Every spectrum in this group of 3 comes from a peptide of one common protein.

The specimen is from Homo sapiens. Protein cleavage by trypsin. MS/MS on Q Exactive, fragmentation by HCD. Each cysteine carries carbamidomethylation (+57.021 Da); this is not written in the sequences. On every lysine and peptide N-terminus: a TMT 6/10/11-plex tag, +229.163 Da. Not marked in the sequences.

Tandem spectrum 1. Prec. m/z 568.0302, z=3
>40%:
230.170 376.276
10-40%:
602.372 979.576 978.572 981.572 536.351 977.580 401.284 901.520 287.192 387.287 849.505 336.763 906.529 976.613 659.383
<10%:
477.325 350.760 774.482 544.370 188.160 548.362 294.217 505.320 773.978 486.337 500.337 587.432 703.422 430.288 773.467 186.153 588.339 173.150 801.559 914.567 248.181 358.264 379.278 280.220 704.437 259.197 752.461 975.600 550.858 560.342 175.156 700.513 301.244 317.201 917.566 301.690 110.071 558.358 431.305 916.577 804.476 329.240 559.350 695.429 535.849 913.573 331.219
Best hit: KLTPTTPEK (99%)
Assignments: 376.276 (y1+) | 505.320 (y2+) | 602.372 (y3+) | 301.690 (y3++) | 703.422 (y4+) | 804.476 (y5+) | 901.520 (y6+) | 587.432 (b1+) | 294.217 (b1++) | 700.513 (b2+) | 350.760 (b2++) | 801.559 (b3+) | 401.284 (b3++) | 500.337 (b5++) | 550.858 (b6++) | 358.264 (y1-H2O+) | 230.170 (whole tag)

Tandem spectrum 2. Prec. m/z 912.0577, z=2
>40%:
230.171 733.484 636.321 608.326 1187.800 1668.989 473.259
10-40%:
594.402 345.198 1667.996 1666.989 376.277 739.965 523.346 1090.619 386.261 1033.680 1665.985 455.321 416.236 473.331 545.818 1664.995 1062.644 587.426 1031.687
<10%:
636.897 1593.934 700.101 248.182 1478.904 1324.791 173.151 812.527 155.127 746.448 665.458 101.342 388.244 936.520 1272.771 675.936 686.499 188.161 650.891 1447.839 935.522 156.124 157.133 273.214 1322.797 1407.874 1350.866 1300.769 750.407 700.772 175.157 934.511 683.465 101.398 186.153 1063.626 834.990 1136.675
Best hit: DAGYPKPIFK (99%)
Assignments: 376.277 (y1+) | 523.346 (y2+) | 733.484 (y4+) | 1187.800 (y6+) | 594.402 (y6++) | 1350.866 (y7+) | 675.936 (y7++) | 1407.874 (y8+) | 1478.904 (y9+) | 739.965 (y9++) | 345.198 (b1+) | 416.236 (b2+) | 473.259 (b3+) | 636.321 (b4+) | 1090.619 (b6+) | 545.818 (b6++) | 1300.769 (b8+) | 650.891 (b8++) | 1447.839 (b9+) | 388.244 (a2+) | 608.326 (a4+) | 1062.644 (a6+) | 1272.771 (a8+) | 455.321 (PK internal) | 665.458 (PKPI internal) | 812.527 (PKPIF internal) | 230.171 (whole tag)

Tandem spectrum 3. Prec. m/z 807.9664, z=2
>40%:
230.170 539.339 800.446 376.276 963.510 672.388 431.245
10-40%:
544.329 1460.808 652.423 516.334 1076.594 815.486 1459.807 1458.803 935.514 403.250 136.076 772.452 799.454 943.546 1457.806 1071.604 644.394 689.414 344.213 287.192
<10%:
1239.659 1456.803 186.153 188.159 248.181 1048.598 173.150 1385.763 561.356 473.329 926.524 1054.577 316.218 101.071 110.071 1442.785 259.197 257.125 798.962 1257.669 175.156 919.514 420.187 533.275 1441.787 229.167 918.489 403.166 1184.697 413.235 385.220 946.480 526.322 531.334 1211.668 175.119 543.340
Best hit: GGSIQQYIYK (99%)
Assignments: 376.276 (y1+) | 539.339 (y2+) | 652.423 (y3+) | 815.486 (y4+) | 943.546 (y5+) | 1071.604 (y6+) | 1184.697 (y7+) | 287.192 (b1+) | 344.213 (b2+) | 431.245 (b3+) | 544.329 (b4+) | 672.388 (b5+) | 800.446 (b6+) | 963.510 (b7+) | 1076.594 (b8+) | 1239.659 (b9+) | 926.524 (y5-NH3+) | 1054.577 (y6-NH3+) | 413.235 (b3-H2O+) | 526.322 (b4-H2O+) | 946.480 (b7-NH3+) | 259.197 (a1+) | 316.218 (a2+) | 403.250 (a3+) | 516.334 (a4+) | 644.394 (a5+) | 772.452 (a6+) | 935.514 (a7+) | 1048.598 (a8+) | 1211.668 (a9+) | 798.962 (prec-H2O++) | 799.454 (prec-NH3++) | 257.125 (QQ internal) | 420.187 (QQY internal) | 533.275 (IQQY internal) | 101.071 (immonium Q) | 136.076 (immonium Y) | 230.170 (whole tag)

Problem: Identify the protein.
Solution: Proteoglycan 4 (PRG4, Q92954).

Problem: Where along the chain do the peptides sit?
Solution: KLTPTTPEK (623-631), DAGYPKPIFK (1225-1234), GGSIQQYIYK (1265-1274).

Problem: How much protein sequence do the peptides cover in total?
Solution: Covered: 29 of 1404 residues = 2%.